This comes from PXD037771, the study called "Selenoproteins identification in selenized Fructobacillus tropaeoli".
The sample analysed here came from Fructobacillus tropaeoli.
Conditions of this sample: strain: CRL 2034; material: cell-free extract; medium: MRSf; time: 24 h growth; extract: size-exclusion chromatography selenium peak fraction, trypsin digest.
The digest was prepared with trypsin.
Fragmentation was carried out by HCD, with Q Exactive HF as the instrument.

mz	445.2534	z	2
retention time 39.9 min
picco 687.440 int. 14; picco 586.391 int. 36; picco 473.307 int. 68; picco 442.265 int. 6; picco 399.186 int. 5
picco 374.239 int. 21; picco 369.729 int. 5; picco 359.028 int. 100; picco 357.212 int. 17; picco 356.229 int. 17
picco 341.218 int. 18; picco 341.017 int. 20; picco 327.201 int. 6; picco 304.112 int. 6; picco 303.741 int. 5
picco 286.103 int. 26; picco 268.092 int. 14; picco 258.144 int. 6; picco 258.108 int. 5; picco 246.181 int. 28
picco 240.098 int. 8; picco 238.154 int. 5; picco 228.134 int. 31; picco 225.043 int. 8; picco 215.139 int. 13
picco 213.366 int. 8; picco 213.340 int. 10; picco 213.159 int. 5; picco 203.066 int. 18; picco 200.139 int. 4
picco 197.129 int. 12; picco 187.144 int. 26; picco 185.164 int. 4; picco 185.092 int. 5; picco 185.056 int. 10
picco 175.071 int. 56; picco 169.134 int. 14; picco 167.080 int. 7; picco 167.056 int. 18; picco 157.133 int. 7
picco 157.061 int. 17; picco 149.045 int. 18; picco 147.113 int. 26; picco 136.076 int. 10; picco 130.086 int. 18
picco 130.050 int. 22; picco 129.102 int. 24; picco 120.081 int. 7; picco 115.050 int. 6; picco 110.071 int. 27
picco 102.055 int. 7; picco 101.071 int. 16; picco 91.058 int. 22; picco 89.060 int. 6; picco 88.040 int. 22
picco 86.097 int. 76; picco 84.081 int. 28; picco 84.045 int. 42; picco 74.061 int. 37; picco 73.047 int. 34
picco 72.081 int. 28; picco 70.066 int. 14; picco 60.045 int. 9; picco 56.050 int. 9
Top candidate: DSTLVQVK (prob. 0.99)
PTMs: none
Molecular formula: C38H68N10O14
Monoisotopic mass: 888.4916 Da
Intensity explained: 56%
Cleavages seen: 6 of 7
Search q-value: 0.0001
Neutral mass: 888.492 Da
Fragment matches: immonium S (60.05), immonium V (72.08), immonium T (74.06), immonium Q-NH3 (84.05), immonium K-NH3 (84.08), immonium L/I (86.10), a1 (88.04), immonium Q (101.07), y1-H2O (129.10), y1-NH3 (130.09), y1 (147.11), a2 (175.07), b2-H2O (185.06), b2 (203.07), y2 (246.18), b3-H2O (286.10), b3 (304.11), internal-VQV (327.20), internal-LVQ (341.22), y3-H2O (356.23), y3-NH3 (357.21), y3 (374.24), b4-H2O (399.19), internal-TLVQ (442.27), y4 (473.31), y5 (586.39), y6 (687.44)